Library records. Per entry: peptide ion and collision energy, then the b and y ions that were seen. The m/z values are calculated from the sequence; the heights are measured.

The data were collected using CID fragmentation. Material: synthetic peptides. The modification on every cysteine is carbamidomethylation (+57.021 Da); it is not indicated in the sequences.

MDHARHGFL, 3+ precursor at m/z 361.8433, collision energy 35
132.102[8] y(1)
192.570[1] b(3)²⁺
228.089[1] b(4)²⁺
247.075[3] b(2)
279.170[1] y(2)
306.140[1] b(5)²⁺
315.180[1] y(5)²⁺
350.698[4] y(6)²⁺
374.669[2] b(6)²⁺
384.134[1] b(3)
403.180[8] b(7)²⁺
419.228[24] y(7)²⁺
455.171[1] b(4)
473.251[1] y(4)
476.714[100] b(8)²⁺
476.741[100] y(8)²⁺
611.272[1] b(5)
629.352[1] y(5)
700.389[1] y(6)
748.331[1] b(6)
805.352[1] b(7)

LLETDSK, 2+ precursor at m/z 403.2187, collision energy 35
147.113[2] y(1)
227.175[33] b(2)
234.145[14] y(2)
290.135[1] y(5)²⁺
346.677[3] y(6)²⁺
349.172[1] y(3)
356.218[4] b(3)
450.219[8] y(4)
457.266[1] b(4)
572.293[12] b(5)
579.262[100] y(5)
659.325[1] b(6)
692.346[7] y(6)

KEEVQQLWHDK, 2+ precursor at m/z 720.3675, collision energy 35
258.145[6] b(2)
262.140[10] y(2)
307.661[5] b(5)²⁺
387.187[7] b(3)
399.199[11] y(3)
428.232[24] b(7)²⁺
486.256[6] b(4)
521.272[5] b(8)²⁺
527.277[6] y(8)²⁺
585.278[27] y(4)
589.801[16] b(9)²⁺
614.314[9] b(5)
647.315[70] b(10)²⁺
656.320[100] y(10)²⁺
698.362[61] y(5)
742.373[10] b(6)
826.421[9] y(6)
855.457[12] b(7)
954.479[6] y(7)
1041.536[26] b(8)
1053.548[10] y(8)
1178.595[13] b(9)
1182.590[8] y(9)
1293.622[7] b(10)
1311.633[11] y(10)

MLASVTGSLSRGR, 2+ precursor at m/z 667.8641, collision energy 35
232.140[9] y(2)
245.132[37] b(2)
316.169[28] b(3)
338.198[19] y(6)²⁺
366.709[5] y(7)²⁺
388.242[55] y(3)
403.201[27] b(4)
417.233[27] y(8)²⁺
466.767[23] y(9)²⁺
475.274[35] y(4)
502.269[86] b(5)
510.283[41] y(10)²⁺
545.802[26] y(11)²⁺
552.298[20] b(11)²⁺
588.358[23] y(5)
602.344[53] y(12)²⁺
603.317[100] b(6)
675.390[10] y(6)
732.411[25] y(7)
747.371[4] b(8)
833.459[40] y(8)
932.527[16] y(9)
947.487[6] b(10)
1019.559[10] y(10)
1090.596[14] y(11)
1103.588[5] b(11)
1160.609[24] b(12)
1203.680[1] y(12)

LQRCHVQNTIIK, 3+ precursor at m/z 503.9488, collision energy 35
147.113[5] y(1)
187.144[1] y(3)²⁺
242.150[7] b(2)
260.197[10] y(2)
279.644[1] b(4)²⁺
348.174[25] b(5)²⁺
358.719[2] y(6)²⁺
373.281[2] y(3)
397.708[45] b(6)²⁺
398.251[45] b(3)
408.253[16] y(7)²⁺
461.737[20] b(7)²⁺
474.329[5] y(4)
476.782[5] y(8)²⁺
518.759[11] b(8)²⁺
556.798[4] y(9)²⁺
558.282[3] b(4)
569.283[48] b(9)²⁺
588.372[17] y(5)
625.825[100] b(10)²⁺
634.848[28] y(10)²⁺
682.367[66] b(11)²⁺
695.341[31] b(5)
698.878[13] y(11)²⁺
716.430[41] y(6)
794.409[8] b(6)
815.499[14] y(7)
922.468[2] b(7)
952.557[1] y(8)
1036.510[1] b(8)
1112.588[1] y(9)
1137.558[1] b(9)
1250.642[1] b(10)

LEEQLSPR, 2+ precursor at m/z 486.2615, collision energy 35
175.119[3] y(1)
243.134[44] b(2)
272.172[41] y(2)
300.677[1] y(5)²⁺
359.204[87] y(3)
365.198[9] y(6)²⁺
372.177[11] b(3)
429.719[3] y(7)²⁺
472.288[29] y(4)
500.235[11] b(4)
600.346[25] y(5)
613.319[40] b(5)
700.351[16] b(6)
729.389[100] y(6)
797.404[1] b(7)
858.432[6] y(7)

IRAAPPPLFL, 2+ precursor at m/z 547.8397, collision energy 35
255.163[1] b(5)²⁺
270.192[1] b(2)
279.170[17] y(2)
303.690[2] b(6)²⁺
341.230[1] b(3)
352.216[3] b(7)²⁺
392.254[1] y(3)
408.758[11] b(8)²⁺
412.267[12] b(4)
482.292[100] b(9)²⁺
489.307[1] y(4)
491.298[1] y(9)²⁺
509.319[2] b(5)
586.360[2] y(5)
606.372[1] b(6)
683.413[10] y(6)
703.425[1] b(7)
754.450[1] y(7)
816.509[33] b(8)
825.487[1] y(8)
963.577[2] b(9)
981.588[1] y(9)

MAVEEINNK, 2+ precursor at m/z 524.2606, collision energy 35
147.113[1] y(1)
203.085[36] b(2)
261.156[5] y(2)
302.153[30] b(3)
309.166[1] y(5)²⁺
373.688[1] y(6)²⁺
375.199[29] y(3)
423.222[37] y(7)²⁺
431.196[14] b(4)
458.740[3] y(8)²⁺
488.283[26] y(4)
560.238[13] b(5)
617.325[48] y(5)
673.323[21] b(6)
746.368[99] y(6)
787.365[5] b(7)
845.436[100] y(7)
901.408[3] b(8)
916.473[27] y(8)

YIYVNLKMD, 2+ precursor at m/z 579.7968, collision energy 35
265.085[7] y(2)
277.155[24] b(2)
360.191[1] y(6)²⁺
393.180[10] y(3)
440.218[12] b(3)
441.723[12] y(7)²⁺
447.758[1] b(7)²⁺
498.265[1] y(8)²⁺
506.264[7] y(4)
513.278[11] b(8)²⁺
539.286[9] b(4)
620.307[21] y(5)
653.329[3] b(5)
719.376[18] y(6)
766.413[10] b(6)
882.439[100] y(7)
894.508[12] b(7)
995.523[1] y(8)
1025.549[6] b(8)